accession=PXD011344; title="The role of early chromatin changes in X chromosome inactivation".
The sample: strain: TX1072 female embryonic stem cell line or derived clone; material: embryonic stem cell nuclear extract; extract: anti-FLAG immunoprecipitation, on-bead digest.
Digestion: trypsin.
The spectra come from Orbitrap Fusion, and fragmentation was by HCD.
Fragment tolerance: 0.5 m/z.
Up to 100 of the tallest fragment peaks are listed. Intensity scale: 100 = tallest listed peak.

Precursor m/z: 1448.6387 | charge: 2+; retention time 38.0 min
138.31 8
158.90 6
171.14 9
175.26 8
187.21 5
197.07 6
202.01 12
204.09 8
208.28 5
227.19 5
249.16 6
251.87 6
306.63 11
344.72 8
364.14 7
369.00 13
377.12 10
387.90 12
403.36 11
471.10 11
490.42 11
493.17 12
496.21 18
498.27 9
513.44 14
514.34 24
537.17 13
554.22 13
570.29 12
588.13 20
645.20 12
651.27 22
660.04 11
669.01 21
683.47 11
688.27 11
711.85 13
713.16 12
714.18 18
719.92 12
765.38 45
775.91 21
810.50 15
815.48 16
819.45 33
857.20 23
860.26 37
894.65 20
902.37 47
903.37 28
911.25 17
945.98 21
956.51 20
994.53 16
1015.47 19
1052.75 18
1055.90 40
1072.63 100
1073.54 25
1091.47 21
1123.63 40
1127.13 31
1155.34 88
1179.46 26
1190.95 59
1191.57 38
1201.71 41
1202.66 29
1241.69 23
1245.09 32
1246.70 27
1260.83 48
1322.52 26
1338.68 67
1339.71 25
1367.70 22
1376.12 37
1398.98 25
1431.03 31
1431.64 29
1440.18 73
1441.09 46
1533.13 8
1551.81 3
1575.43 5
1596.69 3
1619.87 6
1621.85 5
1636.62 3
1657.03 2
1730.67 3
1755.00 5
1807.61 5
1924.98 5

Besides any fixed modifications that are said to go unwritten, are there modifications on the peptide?
Yes, the peptide has trioxidation on C11.

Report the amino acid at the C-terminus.
Lysine [K].

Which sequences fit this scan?
1. SNWEAGNTFTC[Trioxidation]SVLHEGLHNHHTEK (fairly confident, 90%)

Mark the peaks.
{"y3 +TEK": 377.12, "y4 +H": 514.34, "y5 +H": 651.27, "y6 +N": 765.38, "y7 +H": 902.37, "y8 +L": 1015.47, "y9 +G": 1072.63, "y10 +E": 1201.71, "y11 +H": 1338.68, "y13²⁺ +VL": 775.91, "y14²⁺ +S": 819.45, "y20²⁺": 1155.34, "y21²⁺ +A": 1190.95, "b2 +SN": 202.01, "b5 +WEA": 588.13, "b6 +G": 645.20, "b8 +NT": 860.26, "b20²⁺": 1123.63, "b22²⁺ +HH": 1260.83, "y4-H2O": 496.21, "y14-H2O": 1619.87, "b5-H2O": 570.29, "b10-NH3": 1091.47, "b16-NH3": 1807.61, "imm(W)": 158.90, "y7 M+1": 903.37, "y9 M+1": 1073.54, "y10 M+1": 1202.66, "y11 M+1": 1339.71}

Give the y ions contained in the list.
y3, y4, y5, y6, y7, y8, y9, y10, y11, y13, y14, y20 and y21.

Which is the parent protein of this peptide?
Ig gamma-1 chain C region, membrane-bound form (Ighg1, P01869), residues 292 to 316; it is shared, with other genes numbering 4.

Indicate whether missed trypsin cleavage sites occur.
Missed sites: 0.

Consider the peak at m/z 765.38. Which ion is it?
You are looking at y6 at m/z 765.38, which corresponds to the last 6 residues (NHHTEK), charge 1+.